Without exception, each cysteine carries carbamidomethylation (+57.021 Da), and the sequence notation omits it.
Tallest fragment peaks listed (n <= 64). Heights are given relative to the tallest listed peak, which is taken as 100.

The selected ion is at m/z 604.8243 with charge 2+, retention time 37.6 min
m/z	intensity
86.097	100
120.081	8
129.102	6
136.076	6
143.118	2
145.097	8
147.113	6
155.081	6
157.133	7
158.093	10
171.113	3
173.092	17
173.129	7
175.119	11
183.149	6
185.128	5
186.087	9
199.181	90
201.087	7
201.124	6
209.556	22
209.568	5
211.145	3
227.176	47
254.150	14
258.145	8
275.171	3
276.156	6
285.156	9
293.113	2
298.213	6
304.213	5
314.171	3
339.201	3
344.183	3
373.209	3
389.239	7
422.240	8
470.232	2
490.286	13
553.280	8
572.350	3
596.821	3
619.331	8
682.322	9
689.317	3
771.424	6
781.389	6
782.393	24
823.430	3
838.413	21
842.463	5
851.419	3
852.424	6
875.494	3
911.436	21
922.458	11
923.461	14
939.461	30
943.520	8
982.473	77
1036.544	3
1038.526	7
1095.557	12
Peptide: LLAEYETLEK
Est. probability: 99%
Close rivals: none
Precursor error: +0.4 ppm
Backbone bonds with an ion: 9 of 9
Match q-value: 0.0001
Protein: DNA polymerase I (polA, Q55971)
Residues: 220-229
Precursor neutral mass: 1207.634 Da
Residues the ladder does not order: none
Peak identities:
147.11  y1
276.16  y2
389.24  y3
490.29  y4
619.33  y5
782.39  y6
911.44  y7
982.47  y8
1095.56  y9
227.18  b2
298.21  b3
129.10  y1-H2O
258.15  y2-H2O
199.18  a2
157.13  internal LA-CO
185.13  internal LA
201.09  internal AE
293.11  internal EY
314.17  internal LAE
344.18  internal ETL
86.10  immonium L/I
136.08  immonium Y
Likely interfering peptide: ATVTGVEMFQK, 2+, precursor 605.81. Ions: b2 173.09, y2 275.17, b4 373.21, y3 422.24, y4 553.28, y5 682.32, y6 781.39, y7 838.41, y8 939.46, y9 1038.53

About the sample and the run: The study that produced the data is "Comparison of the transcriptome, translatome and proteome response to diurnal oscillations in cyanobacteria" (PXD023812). The sample material stems from Synechocystis sp. PCC 6803 substr. GT-I. Conditions of this sample: strain: PCC 6803 substrain GT-I; material: cells; medium: BG-11; setting: turbidostat photobioreactor, artificial day-night light regime, 7% CO2. The proteins had been digested by trypsin. Spectra were recorded on Q Exactive HF using HCD fragmentation.